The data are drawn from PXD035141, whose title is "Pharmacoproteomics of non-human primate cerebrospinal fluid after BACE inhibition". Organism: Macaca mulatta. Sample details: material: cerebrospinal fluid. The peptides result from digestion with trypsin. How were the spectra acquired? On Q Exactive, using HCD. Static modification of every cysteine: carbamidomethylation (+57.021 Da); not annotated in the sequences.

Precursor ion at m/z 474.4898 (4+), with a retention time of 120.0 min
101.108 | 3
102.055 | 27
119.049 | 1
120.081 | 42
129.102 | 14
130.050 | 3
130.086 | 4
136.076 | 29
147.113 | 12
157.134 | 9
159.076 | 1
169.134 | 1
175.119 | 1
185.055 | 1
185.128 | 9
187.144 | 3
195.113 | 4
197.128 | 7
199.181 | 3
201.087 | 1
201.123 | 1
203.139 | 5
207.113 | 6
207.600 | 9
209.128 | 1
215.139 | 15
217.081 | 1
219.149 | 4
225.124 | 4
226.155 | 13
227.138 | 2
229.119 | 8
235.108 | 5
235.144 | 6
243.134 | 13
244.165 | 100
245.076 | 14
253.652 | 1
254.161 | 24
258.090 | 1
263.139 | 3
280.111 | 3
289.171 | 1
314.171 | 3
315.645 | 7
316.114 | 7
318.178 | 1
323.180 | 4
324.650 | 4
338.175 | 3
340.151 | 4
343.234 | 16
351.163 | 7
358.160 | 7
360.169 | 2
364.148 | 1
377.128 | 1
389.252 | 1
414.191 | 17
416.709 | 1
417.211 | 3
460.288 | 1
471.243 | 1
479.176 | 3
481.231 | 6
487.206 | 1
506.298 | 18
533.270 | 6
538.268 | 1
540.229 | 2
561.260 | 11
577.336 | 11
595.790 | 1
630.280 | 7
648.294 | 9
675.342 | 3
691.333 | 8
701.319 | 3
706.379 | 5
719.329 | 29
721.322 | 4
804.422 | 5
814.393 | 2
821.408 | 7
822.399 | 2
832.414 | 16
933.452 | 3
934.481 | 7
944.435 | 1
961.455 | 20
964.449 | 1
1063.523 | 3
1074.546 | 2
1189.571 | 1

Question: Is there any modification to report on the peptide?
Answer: None to report.

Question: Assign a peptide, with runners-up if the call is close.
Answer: RPCFSALELDEAYVPK [99%]

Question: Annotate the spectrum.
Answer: 101.108 immonium K, 102.055 immonium E, 120.081 immonium F, 129.102 y1-H2O, 130.086 y1-NH3, 136.076 immonium Y, 147.113 y1, 157.134 AL-CO internal, 159.076 SA internal, 169.134 VP-CO internal, 185.128 AL internal, 197.128 VP internal, 201.087 EA internal, 201.123 LD-CO internal, 207.113 FS-CO internal, 207.600 b3^2+, 215.139 LE-CO internal, 217.081 DE-CO internal, 225.124 LE-H2O internal, 226.155 y2-H2O, 227.138 y2-NH3, 229.119 LD internal, 235.108 FS internal, 235.144 YV-CO internal, 243.134 LE internal, 244.165 y2, 245.076 DE internal, 253.652 y4^2+, 254.161 b2, 258.090 PC internal, 263.139 YV internal, 289.171 y5^2+, 314.171 ALE internal, 315.645 b5-H2O^2+, 316.114 DEA internal, 324.650 b5^2+, 340.151 ELD-H2O internal, 343.234 y3, 351.163 b6-H2O^2+, 358.160 ELD internal, 360.169 b6^2+, 364.148 EAY internal, 414.191 b3, 416.709 b7^2+, 471.243 LELD internal, 479.176 DEAY internal, 481.231 b8^2+, 487.206 ELDE internal, 506.298 y4, 561.260 b4, 577.336 y5, 630.280 b5-H2O, 648.294 b5, 691.333 a6, 701.319 b6-H2O, 706.379 y6, 719.329 b6, 804.422 a7, 821.408 y7, 832.414 b7, 934.481 y8, 944.435 b8-NH3, 961.455 b8, 1063.523 y9, 1074.546 b9, 1189.571 b10

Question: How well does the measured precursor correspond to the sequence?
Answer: Calculated m/z: 474.4896; error: +0.3 ppm.